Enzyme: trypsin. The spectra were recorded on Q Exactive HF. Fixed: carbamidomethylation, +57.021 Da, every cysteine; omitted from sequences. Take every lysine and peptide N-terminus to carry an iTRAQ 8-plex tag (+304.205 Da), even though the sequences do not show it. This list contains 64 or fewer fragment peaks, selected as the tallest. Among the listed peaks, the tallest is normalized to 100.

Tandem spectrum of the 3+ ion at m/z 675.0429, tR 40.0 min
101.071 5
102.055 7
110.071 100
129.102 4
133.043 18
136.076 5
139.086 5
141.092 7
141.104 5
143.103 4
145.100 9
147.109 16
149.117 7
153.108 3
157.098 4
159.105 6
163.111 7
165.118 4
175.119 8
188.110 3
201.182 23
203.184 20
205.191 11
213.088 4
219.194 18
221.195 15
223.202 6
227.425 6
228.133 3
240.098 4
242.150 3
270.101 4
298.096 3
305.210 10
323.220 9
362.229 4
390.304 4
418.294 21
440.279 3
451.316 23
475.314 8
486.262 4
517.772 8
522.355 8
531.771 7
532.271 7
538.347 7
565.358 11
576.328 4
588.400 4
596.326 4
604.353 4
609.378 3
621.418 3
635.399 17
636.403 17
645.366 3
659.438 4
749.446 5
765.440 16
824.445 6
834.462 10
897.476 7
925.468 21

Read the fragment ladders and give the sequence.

The precursor ion at m/z 675.0429 carries charge 3+, so its neutral mass is 2022.107 Da.

With water plus a proton (19.018) as the starting point, the y ladder from the C-terminus reads:
y1 451.316: +432.298 = K(+304.21)
y2 538.347: +87.031 = S
y3 635.399: +97.052 = P
y4 749.446: +114.047 = N
End of the y ladder to MH+: 1273.67 = a stretch that the mass alone does not identify

b ladder (N-terminus first), start = proton (1.007):
b1 418.294: +417.287 = L/I with the terminal +304.21
b2 565.358: +147.064 = F
b3 636.403: +71.045 = A
b4 765.440: +129.037 = E
b5 925.468: +160.028 = C(+57.02)

Between the cleavages of b 925.468 and y 749.446, by the precursor mass: 349.21 = a stretch that the mass alone does not identify

Together the steps give LFAEC<gap 349.21>NPSK, with each open stretch written as its mass. L stands for leucine or isoleucine, which have the same mass.

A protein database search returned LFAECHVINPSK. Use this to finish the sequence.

Gap 349.21 -> HVI (349.211)
Whole peptide: calculated 2022.118 Da, measured 2022.107.

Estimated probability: 99%
Ion assignments:
102.055 Imm-E
110.071 Imm-H
133.043 Imm-C(cam)
228.133 int. IN
270.101 int. CH-CO
298.096 int. CH
305.210 cleaved tag
390.304 a1
418.294 b1
451.316 y1
531.771 b6++
532.271 b6++ 13C
538.347 y2
565.358 b2
635.399 y3
636.403 b3
749.446 y4
765.440 b4
897.476 a5
925.468 b5